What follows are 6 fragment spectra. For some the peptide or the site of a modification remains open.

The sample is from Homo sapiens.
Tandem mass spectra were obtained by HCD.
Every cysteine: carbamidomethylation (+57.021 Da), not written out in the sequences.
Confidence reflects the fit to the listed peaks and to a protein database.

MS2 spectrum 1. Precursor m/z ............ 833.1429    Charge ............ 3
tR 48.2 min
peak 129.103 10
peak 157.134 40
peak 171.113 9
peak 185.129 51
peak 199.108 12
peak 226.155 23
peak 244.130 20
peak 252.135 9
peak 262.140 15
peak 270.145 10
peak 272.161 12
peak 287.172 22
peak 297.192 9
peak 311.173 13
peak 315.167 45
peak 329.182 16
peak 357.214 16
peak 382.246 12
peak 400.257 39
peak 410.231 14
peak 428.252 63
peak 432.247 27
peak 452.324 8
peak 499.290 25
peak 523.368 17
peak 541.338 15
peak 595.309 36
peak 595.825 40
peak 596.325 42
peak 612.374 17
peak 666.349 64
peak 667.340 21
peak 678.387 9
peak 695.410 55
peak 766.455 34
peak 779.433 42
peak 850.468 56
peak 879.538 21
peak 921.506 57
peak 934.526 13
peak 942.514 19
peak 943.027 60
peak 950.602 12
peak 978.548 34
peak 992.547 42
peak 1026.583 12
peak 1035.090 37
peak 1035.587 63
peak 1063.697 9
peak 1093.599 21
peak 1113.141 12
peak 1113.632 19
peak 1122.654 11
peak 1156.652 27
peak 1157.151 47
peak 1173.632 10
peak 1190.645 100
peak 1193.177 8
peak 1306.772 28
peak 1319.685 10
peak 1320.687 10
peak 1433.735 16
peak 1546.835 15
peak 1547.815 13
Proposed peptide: IAGLNVLRIINEPTAAAIAYGLDK isolated at M+1 (leaning)
Peak labels:
peak 129.103 10 y(1)-H2O
peak 157.134 40 a(2)
peak 171.113 9 int. GL
peak 185.129 51 b(2)
peak 199.108 12 int. PT
peak 226.155 23 unknown
peak 244.130 20 y(2)-H2O
peak 252.135 9 int. PTA-H2O
peak 262.140 15 y(2)
peak 270.145 10 int. PTA
peak 272.161 12 unknown
peak 287.172 22 unknown
peak 297.192 9 unknown
peak 311.173 13 unknown
peak 315.167 45 int. TAAA
peak 329.182 16 unknown
peak 357.214 16 y(3)-H2O
peak 382.246 12 unknown
peak 400.257 39 unknown
peak 410.231 14 unknown
peak 428.252 63 unknown
peak 432.247 27 y(4)
peak 452.324 8 unknown
peak 499.290 25 unknown
peak 523.368 17 unknown
peak 541.338 15 unknown
peak 595.309 36 y(5)
peak 595.825 40 y(12)^2
peak 596.325 42 y(12)^2+i
peak 612.374 17 unknown
peak 666.349 64 y(6)
peak 667.340 21 unknown
peak 678.387 9 unknown
peak 695.410 55 unknown
peak 766.455 34 unknown
peak 779.433 42 y(7)
peak 850.468 56 y(8)
peak 879.538 21 unknown
peak 921.506 57 y(9)
peak 934.526 13 unknown
peak 942.514 19 unknown
peak 943.027 60 unknown
peak 950.602 12 b(9)
peak 978.548 34 unknown
peak 992.547 42 y(10)
peak 1026.583 12 unknown
peak 1035.090 37 unknown
peak 1035.587 63 unknown
peak 1063.697 9 b(10)
peak 1093.599 21 y(11)
peak 1113.141 12 unknown
peak 1113.632 19 unknown
peak 1122.654 11 unknown
peak 1156.652 27 y(22)^2
peak 1157.151 47 y(22)^2+i
peak 1173.632 10 y(12)-NH3
peak 1190.645 100 y(12)
peak 1193.177 8 unknown
peak 1306.772 28 b(12)
peak 1319.685 10 y(13)
peak 1320.687 10 y(13)+i
peak 1433.735 16 y(14)
peak 1546.835 15 y(15)
peak 1547.815 13 unknown

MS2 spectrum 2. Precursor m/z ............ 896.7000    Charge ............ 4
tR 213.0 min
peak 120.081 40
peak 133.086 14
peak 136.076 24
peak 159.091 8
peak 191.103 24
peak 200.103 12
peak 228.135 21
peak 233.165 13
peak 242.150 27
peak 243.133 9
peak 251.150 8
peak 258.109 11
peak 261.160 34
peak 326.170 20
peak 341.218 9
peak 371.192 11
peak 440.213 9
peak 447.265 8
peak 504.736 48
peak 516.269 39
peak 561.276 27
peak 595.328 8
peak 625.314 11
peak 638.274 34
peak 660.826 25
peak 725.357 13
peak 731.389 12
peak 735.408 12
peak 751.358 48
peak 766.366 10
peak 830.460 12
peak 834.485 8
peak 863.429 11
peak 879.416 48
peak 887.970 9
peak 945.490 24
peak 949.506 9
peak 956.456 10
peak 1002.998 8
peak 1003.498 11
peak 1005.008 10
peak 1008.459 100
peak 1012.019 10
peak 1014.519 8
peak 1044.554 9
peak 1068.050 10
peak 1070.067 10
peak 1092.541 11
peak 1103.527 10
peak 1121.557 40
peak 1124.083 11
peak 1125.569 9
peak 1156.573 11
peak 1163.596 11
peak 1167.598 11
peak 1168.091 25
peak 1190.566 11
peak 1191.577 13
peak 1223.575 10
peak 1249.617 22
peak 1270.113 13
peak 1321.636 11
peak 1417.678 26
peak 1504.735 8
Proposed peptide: LHEEEIQELQAQ(+0.98)IQEQHVQIDVDVSKPDLTA (leaning); else LHEEEIQELQAQIQ(+0.98)EQHVQIDVDVSKPDLTA (doubtful); else LHEEEIQELQAQIQEQHVQIDVDVSKPDLTA isolated at M+1 (doubtful); else LHEEEIQELQAQIQEQ(+0.98)HVQIDVDVSKPDLTA (doubtful)
Peak labels (first sequence):
peak 120.081 40 unknown
peak 133.086 14 unknown
peak 136.076 24 unknown
peak 159.091 8 unknown
peak 191.103 24 y(2)
peak 200.103 12 int. QA
peak 228.135 21 int. VQ
peak 233.165 13 unknown
peak 242.150 27 int. IQ
peak 243.133 9 int. EI
peak 251.150 8 b(2)
peak 258.109 11 int. QE
peak 261.160 34 unknown
peak 326.170 20 int. PDL
peak 341.218 9 int. VQI
peak 371.192 11 int. EIQ
peak 440.213 9 b(7)^2
peak 447.265 8 unknown
peak 504.736 48 b(8)^2
peak 516.269 39 y(5)
peak 561.276 27 b(9)^2
peak 595.328 8 unknown
peak 625.314 11 b(10)^2
peak 638.274 34 b(5)
peak 660.826 25 b(11)^2
peak 725.357 13 b(12)^2
peak 731.389 12 y(7)
peak 735.408 12 unknown
peak 751.358 48 b(6)
peak 766.366 10 unknown
peak 830.460 12 y(8)
peak 834.485 8 unknown
peak 863.429 11 unknown
peak 879.416 48 b(7)
peak 887.970 9 unknown
peak 945.490 24 y(9)
peak 949.506 9 unknown
peak 956.456 10 unknown
peak 1002.998 8 y(18)-NH3^2
peak 1003.498 11 y(18)-NH3^2+i
peak 1005.008 10 unknown
peak 1008.459 100 b(8)
peak 1012.019 10 unknown
peak 1014.519 8 unknown
peak 1044.554 9 y(10)
peak 1068.050 10 y(19)^2
peak 1070.067 10 unknown
peak 1092.541 11 b(18)^2
peak 1103.527 10 b(9)-H2O
peak 1121.557 40 b(9)
peak 1124.083 11 unknown
peak 1125.569 9 unknown
peak 1156.573 11 b(19)^2
peak 1163.596 11 unknown
peak 1167.598 11 unknown
peak 1168.091 25 y(21)^2
peak 1190.566 11 unknown
peak 1191.577 13 unknown
peak 1223.575 10 unknown
peak 1249.617 22 b(10)
peak 1270.113 13 unknown
peak 1321.636 11 unknown
peak 1417.678 26 unknown
peak 1504.735 8 unknown

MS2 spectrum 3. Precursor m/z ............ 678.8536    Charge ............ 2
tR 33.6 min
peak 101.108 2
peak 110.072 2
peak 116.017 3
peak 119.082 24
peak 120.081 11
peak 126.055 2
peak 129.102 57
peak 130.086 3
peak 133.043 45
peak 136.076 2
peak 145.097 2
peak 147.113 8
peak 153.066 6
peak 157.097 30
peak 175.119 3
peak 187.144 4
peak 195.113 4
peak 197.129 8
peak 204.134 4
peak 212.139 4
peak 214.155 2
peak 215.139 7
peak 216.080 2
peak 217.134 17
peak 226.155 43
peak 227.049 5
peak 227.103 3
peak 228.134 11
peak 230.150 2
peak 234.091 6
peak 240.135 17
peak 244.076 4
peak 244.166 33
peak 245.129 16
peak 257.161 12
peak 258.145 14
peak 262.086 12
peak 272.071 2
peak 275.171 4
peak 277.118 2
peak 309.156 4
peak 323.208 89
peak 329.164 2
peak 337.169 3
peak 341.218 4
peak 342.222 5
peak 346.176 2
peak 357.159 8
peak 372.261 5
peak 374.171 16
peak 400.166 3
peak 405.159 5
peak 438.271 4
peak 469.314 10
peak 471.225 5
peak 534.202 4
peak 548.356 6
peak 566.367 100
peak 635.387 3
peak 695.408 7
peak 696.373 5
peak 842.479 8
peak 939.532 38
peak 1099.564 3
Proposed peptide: (+43.01)-LTCPFEPPKPK (confident)
Peak labels:
peak 101.108 2 Imm-K
peak 110.072 2 unknown
peak 116.017 3 unknown
peak 119.082 24 unknown
peak 120.081 11 Imm-F
peak 126.055 2 unknown
peak 129.102 57 a(1)
peak 130.086 3 y(1)-NH3
peak 133.043 45 Imm-C(cam)
peak 136.076 2 unknown
peak 145.097 2 unknown
peak 147.113 8 y(1)
peak 153.066 6 unknown
peak 157.097 30 b(1)
peak 175.119 3 unknown
peak 187.144 4 unknown
peak 195.113 4 int. PP
peak 197.129 8 unknown
peak 204.134 4 unknown
peak 212.139 4 unknown
peak 214.155 2 unknown
peak 215.139 7 unknown
peak 216.080 2 unknown
peak 217.134 17 int. PF-CO
peak 226.155 43 y(2)-H2O
peak 227.049 5 unknown
peak 227.103 3 int. EP
peak 228.134 11 unknown
peak 230.150 2 a(2)
peak 234.091 6 int. TC-CO
peak 240.135 17 b(2)-H2O
peak 244.076 4 int. TC-H2O
peak 244.166 33 y(2)
peak 245.129 16 int. PF
peak 257.161 12 unknown
peak 258.145 14 b(2)
peak 262.086 12 int. TC
peak 272.071 2 unknown
peak 275.171 4 y(5)-NH3^2
peak 277.118 2 int. FE
peak 309.156 4 unknown
peak 323.208 89 int. PPK
peak 329.164 2 unknown
peak 337.169 3 unknown
peak 341.218 4 unknown
peak 342.222 5 unknown
peak 346.176 2 unknown
peak 357.159 8 unknown
peak 372.261 5 y(3)
peak 374.171 16 int. PFE
peak 400.166 3 b(3)-H2O
peak 405.159 5 int. CPF
peak 438.271 4 unknown
peak 469.314 10 y(4)
peak 471.225 5 int. PFEP
peak 534.202 4 int. CPFE
peak 548.356 6 unknown
peak 566.367 100 y(5)
peak 635.387 3 unknown
peak 695.408 7 y(6)
peak 696.373 5 int. PFEPPK
peak 842.479 8 y(7)
peak 939.532 38 y(8)
peak 1099.564 3 y(9)

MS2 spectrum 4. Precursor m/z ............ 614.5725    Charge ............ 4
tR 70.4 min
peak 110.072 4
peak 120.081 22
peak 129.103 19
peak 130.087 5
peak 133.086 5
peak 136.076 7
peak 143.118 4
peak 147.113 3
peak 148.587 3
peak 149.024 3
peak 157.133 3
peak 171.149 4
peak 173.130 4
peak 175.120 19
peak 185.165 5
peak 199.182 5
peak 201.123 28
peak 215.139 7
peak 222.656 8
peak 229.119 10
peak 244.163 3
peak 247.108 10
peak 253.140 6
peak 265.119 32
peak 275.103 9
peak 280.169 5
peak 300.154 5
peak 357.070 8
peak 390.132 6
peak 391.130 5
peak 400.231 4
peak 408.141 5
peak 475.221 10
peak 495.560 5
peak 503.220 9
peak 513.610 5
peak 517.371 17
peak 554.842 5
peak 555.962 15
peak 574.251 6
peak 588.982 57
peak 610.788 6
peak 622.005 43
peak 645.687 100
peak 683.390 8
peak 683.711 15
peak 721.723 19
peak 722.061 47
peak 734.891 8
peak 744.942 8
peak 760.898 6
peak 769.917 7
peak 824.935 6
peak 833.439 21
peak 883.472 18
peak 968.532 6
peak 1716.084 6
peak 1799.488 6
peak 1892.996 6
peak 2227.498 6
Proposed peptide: EYDIAVVQVSSRVTFSDDIRR (fairly confident)
Peak labels:
peak 110.072 4 unknown
peak 120.081 22 Imm-F
peak 129.103 19 unknown
peak 130.087 5 unknown
peak 133.086 5 unknown
peak 136.076 7 Imm-Y
peak 143.118 4 unknown
peak 147.113 3 unknown
peak 148.587 3 unknown
peak 149.024 3 unknown
peak 157.133 3 unknown
peak 171.149 4 unknown
peak 173.130 4 int. VT-CO
peak 175.120 19 y(1)
peak 185.165 5 unknown
peak 199.182 5 unknown
peak 201.123 28 int. VT
peak 215.139 7 unknown
peak 222.656 8 y(3)^2
peak 229.119 10 int. DI
peak 244.163 3 unknown
peak 247.108 10 unknown
peak 253.140 6 unknown
peak 265.119 32 a(2)
peak 275.103 9 b(2)-H2O
peak 280.169 5 y(4)^2
peak 300.154 5 int. DIA
peak 357.070 8 unknown
peak 390.132 6 b(3)-H2O
peak 391.130 5 unknown
peak 400.231 4 unknown
peak 408.141 5 b(3)
peak 475.221 10 unknown
peak 495.560 5 unknown
peak 503.220 9 unknown
peak 513.610 5 unknown
peak 517.371 17 unknown
peak 554.842 5 unknown
peak 555.962 15 y(14)^3
peak 574.251 6 b(5)-H2O
peak 588.982 57 y(15)^3
peak 610.788 6 unknown
peak 622.005 43 y(16)^3
peak 645.687 100 y(17)^3
peak 683.390 8 unknown
peak 683.711 15 unknown
peak 721.723 19 y(19)^3
peak 722.061 47 y(19)^3+i
peak 734.891 8 unknown
peak 744.942 8 unknown
peak 760.898 6 y(13)-NH3^2
peak 769.917 7 unknown
peak 824.935 6 unknown
peak 833.439 21 y(14)^2
peak 883.472 18 unknown
peak 968.532 6 unknown
peak 1716.084 6 unknown
peak 1799.488 6 unknown
peak 1892.996 6 unknown
peak 2227.498 6 unknown

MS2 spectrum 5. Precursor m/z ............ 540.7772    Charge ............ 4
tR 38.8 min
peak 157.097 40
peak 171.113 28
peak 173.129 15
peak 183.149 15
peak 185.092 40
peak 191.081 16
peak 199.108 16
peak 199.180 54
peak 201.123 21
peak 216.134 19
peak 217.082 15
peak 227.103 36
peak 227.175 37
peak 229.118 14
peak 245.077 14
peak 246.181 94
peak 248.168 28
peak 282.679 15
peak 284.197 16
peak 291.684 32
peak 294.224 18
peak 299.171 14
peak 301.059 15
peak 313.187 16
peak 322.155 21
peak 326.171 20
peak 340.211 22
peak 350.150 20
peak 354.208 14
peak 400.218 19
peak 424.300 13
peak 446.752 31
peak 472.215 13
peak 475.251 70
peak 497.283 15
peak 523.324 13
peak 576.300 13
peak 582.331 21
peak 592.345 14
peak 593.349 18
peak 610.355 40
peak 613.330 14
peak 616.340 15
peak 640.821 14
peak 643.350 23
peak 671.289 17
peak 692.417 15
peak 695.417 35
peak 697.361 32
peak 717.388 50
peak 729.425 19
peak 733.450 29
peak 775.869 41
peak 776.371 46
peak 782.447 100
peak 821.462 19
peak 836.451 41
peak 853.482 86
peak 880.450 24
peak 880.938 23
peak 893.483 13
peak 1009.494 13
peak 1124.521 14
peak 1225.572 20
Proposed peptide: SPSKPLPEVTDEYKNDVKN (confident)
Peak labels:
peak 157.097 40 a(2)
peak 171.113 28 unknown
peak 173.129 15 unknown
peak 183.149 15 unknown
peak 185.092 40 b(2)
peak 191.081 16 unknown
peak 199.108 16 unknown
peak 199.180 54 unknown
peak 201.123 21 unknown
peak 216.134 19 unknown
peak 217.082 15 unknown
peak 227.103 36 unknown
peak 227.175 37 unknown
peak 229.118 14 unknown
peak 245.077 14 unknown
peak 246.181 94 unknown
peak 248.168 28 unknown
peak 282.679 15 unknown
peak 284.197 16 unknown
peak 291.684 32 unknown
peak 294.224 18 unknown
peak 299.171 14 unknown
peak 301.059 15 unknown
peak 313.187 16 int. PSK
peak 322.155 21 unknown
peak 326.171 20 int. PEV
peak 340.211 22 unknown
peak 350.150 20 unknown
peak 354.208 14 b(7)^2
peak 400.218 19 b(4)
peak 424.300 13 unknown
peak 446.752 31 unknown
peak 472.215 13 unknown
peak 475.251 70 y(4)
peak 497.283 15 unknown
peak 523.324 13 int. PSKPL
peak 576.300 13 b(11)^2
peak 582.331 21 unknown
peak 592.345 14 b(6)-H2O
peak 593.349 18 unknown
peak 610.355 40 b(6)
peak 613.330 14 unknown
peak 616.340 15 unknown
peak 640.821 14 b(12)^2
peak 643.350 23 unknown
peak 671.289 17 int. PEVTDE
peak 692.417 15 unknown
peak 695.417 35 unknown
peak 697.361 32 unknown
peak 717.388 50 y(6)
peak 729.425 19 unknown
peak 733.450 29 unknown
peak 775.869 41 y(13)^2
peak 776.371 46 y(13)^2+i
peak 782.447 100 unknown
peak 821.462 19 unknown
peak 836.451 41 b(8)
peak 853.482 86 unknown
peak 880.450 24 y(7)
peak 880.938 23 y(15)^2
peak 893.483 13 unknown
peak 1009.494 13 y(8)
peak 1124.521 14 y(9)
peak 1225.572 20 y(10)

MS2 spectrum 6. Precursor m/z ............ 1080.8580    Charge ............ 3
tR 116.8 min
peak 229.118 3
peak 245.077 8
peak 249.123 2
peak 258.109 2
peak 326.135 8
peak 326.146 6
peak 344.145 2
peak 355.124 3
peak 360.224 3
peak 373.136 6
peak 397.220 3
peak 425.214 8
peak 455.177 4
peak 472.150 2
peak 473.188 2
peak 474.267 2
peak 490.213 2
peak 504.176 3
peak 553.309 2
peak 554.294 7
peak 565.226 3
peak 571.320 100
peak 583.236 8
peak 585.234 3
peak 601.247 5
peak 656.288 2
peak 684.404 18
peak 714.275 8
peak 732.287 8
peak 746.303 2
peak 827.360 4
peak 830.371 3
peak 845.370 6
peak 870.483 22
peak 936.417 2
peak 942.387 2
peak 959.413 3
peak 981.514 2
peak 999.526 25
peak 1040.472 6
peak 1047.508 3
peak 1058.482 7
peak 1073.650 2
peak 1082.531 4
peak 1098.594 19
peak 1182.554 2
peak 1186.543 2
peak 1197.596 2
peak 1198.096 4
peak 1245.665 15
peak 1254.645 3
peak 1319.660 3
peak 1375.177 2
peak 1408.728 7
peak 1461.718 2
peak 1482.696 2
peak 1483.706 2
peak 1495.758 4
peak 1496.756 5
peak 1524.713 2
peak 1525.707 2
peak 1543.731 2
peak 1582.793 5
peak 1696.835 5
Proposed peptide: (+42.01)-KEVDEQMLSVQSKNSSYFVEWIPNNVK (fairly confident)
Peak labels:
peak 229.118 3 int. EV
peak 245.077 8 int. DE
peak 249.123 2 unknown
peak 258.109 2 int. EQ
peak 326.135 8 int. EVD-H2O
peak 326.146 6 int. PNN
peak 344.145 2 int. EVD
peak 355.124 3 int. DEQ-H2O
peak 360.224 3 y(3)
peak 373.136 6 int. DEQ
peak 397.220 3 unknown
peak 425.214 8 int. PNNV
peak 455.177 4 unknown
peak 472.150 2 unknown
peak 473.188 2 int. EVDE
peak 474.267 2 y(4)
peak 490.213 2 unknown
peak 504.176 3 int. DEQM
peak 553.309 2 unknown
peak 554.294 7 y(5)-NH3
peak 565.226 3 unknown
peak 571.320 100 y(5)
peak 583.236 8 unknown
peak 585.234 3 unknown
peak 601.247 5 unknown
peak 656.288 2 unknown
peak 684.404 18 y(6)
peak 714.275 8 unknown
peak 732.287 8 unknown
peak 746.303 2 unknown
peak 827.360 4 unknown
peak 830.371 3 unknown
peak 845.370 6 unknown
peak 870.483 22 y(7)
peak 936.417 2 unknown
peak 942.387 2 unknown
peak 959.413 3 unknown
peak 981.514 2 y(8)-H2O
peak 999.526 25 y(8)
peak 1040.472 6 unknown
peak 1047.508 3 unknown
peak 1058.482 7 unknown
peak 1073.650 2 unknown
peak 1082.531 4 unknown
peak 1098.594 19 y(9)
peak 1182.554 2 unknown
peak 1186.543 2 unknown
peak 1197.596 2 unknown
peak 1198.096 4 unknown
peak 1245.665 15 y(10)
peak 1254.645 3 unknown
peak 1319.660 3 unknown
peak 1375.177 2 unknown
peak 1408.728 7 y(11)
peak 1461.718 2 unknown
peak 1482.696 2 unknown
peak 1483.706 2 unknown
peak 1495.758 4 y(12)
peak 1496.756 5 y(12)+i
peak 1524.713 2 unknown
peak 1525.707 2 unknown
peak 1543.731 2 unknown
peak 1582.793 5 y(13)
peak 1696.835 5 y(14)